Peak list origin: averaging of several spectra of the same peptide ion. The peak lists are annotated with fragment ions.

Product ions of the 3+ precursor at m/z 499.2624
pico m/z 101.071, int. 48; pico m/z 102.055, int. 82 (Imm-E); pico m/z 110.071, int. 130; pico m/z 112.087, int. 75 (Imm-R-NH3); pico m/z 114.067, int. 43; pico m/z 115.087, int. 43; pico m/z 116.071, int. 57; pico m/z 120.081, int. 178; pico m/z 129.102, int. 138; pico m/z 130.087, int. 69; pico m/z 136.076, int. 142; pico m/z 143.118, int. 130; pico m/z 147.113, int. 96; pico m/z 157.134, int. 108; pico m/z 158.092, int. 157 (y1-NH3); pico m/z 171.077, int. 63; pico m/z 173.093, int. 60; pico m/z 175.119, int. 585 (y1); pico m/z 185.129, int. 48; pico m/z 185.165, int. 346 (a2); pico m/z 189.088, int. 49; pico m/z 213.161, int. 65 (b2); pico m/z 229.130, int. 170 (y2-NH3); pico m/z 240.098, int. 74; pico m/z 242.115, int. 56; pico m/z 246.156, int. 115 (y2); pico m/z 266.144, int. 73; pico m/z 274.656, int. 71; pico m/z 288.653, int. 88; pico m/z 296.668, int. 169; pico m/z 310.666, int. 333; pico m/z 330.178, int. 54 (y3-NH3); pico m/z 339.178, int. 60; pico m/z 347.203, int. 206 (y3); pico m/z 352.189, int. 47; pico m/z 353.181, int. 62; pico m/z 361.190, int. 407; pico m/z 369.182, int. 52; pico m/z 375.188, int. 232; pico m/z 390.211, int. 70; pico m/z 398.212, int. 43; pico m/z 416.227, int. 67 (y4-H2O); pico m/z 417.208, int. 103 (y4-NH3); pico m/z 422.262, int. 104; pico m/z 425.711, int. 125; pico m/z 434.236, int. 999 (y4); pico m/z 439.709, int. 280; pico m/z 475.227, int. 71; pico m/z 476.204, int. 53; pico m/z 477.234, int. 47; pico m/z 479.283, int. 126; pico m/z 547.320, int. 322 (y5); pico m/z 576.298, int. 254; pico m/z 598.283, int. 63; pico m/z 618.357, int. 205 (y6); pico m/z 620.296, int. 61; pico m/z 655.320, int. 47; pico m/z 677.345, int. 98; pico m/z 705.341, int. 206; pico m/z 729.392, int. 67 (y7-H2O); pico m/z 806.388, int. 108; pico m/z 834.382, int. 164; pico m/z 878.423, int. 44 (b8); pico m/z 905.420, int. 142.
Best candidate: VIGITNEEAISTAR with a sodium ion in place of a proton (+21.982 Da); the site is not settled (secure, 99%)

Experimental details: Organism of origin: Escherichia coli. The spectra were recorded with HCD fragmentation.